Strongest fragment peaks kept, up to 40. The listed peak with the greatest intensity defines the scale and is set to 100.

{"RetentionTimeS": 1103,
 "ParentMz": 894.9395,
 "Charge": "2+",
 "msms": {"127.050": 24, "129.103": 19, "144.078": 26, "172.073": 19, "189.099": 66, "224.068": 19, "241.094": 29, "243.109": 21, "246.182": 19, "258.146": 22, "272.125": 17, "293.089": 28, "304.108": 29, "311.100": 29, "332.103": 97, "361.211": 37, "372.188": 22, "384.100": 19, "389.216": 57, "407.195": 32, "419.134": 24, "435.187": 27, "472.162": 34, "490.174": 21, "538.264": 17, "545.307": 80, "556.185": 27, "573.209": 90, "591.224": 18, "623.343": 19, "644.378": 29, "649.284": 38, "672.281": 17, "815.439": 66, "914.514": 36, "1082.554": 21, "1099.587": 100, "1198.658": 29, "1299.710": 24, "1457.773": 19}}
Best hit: (+57.02)-NC(+57.02)SATVGQVGNVGVNQK [0.90]
Mods: carbamidomethylation on the N-terminus and carbamidomethylation on C2 | Mass error: +3.4 ppm | Explained intensity: 67% | Backbone bonds with an ion: 11 of 16 | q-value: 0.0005 | Measured neutral mass: 1787.864 Da | Order not fixed by the main ion series: G7-Q8, G10-N11, G13-V14, N15-K17
Peaks accounted for:
- y1-H2O, 129.103
- a1, 144.078
- b1, 172.073
- NQ internal, 243.109
- y2-NH3, 258.146
- a2, 304.108
- b2, 332.103
- y3-NH3, 372.188
- y3, 389.216
- b3, 419.134
- b4-H2O, 472.162
- b4, 490.174
- y5, 545.307
- b5-H2O, 573.209
- b5, 591.224
- y6, 644.378
- b6-H2O, 672.281
- y8, 815.439
- y9, 914.514
- y11-NH3, 1082.554
- y11, 1099.587
- y12, 1198.658
- y13, 1299.710
- y15, 1457.773

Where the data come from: Species: Arabidopsis thaliana. Experimental condition: strain: Col-0; extract: anti-FLAG immunoprecipitation of pupylated proteins. The digesting enzyme was trypsin. The peptide ions were fragmented by HCD; the mass spectrometer was Orbitrap Fusion Lumos.